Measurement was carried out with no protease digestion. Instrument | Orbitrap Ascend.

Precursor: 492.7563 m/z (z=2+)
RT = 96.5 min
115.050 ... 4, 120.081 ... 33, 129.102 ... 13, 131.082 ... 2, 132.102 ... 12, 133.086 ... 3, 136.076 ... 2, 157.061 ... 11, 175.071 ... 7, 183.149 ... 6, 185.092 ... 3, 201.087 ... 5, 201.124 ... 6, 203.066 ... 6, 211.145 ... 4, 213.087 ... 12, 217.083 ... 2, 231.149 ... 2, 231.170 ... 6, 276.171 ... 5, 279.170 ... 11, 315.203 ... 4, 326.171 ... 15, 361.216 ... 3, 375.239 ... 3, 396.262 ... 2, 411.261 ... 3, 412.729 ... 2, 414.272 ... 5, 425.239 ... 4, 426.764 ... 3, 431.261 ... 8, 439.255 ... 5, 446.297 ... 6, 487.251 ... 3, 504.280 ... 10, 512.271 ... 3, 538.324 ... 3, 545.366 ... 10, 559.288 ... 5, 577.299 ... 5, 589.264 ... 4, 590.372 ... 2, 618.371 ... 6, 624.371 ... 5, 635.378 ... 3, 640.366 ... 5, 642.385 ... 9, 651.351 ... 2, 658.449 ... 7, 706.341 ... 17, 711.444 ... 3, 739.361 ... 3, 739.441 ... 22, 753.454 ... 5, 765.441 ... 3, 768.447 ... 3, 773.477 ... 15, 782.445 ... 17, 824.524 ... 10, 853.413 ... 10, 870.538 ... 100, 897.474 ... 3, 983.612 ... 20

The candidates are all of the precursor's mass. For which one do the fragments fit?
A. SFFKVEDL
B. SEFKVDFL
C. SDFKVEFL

The peptide is SDFKVEFL (C).

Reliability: 0.99
Fragment annotation: 132.10 -> y1+, 279.17 -> y2+, 635.38 -> y5+, 782.45 -> y6+, 897.47 -> y7+, 203.07 -> b2+, 577.30 -> b5+, 706.34 -> b6+, 853.41 -> b7+, 559.29 -> b5-H2O+, 175.07 -> a2+, 375.24 -> int FKV, 504.28 -> int FKVE, 120.08 -> immonium F
Probable second peptide in the scan: LPDIVSKVL (2+), giving 211.15 -> b2+, 231.17 -> y2+, 326.17 -> b3+, 439.26 -> b4+, 446.30 -> y4+, 538.32 -> b5+, 545.37 -> y5+, 658.45 -> y6+, 753.45 -> b7+, 773.48 -> y7+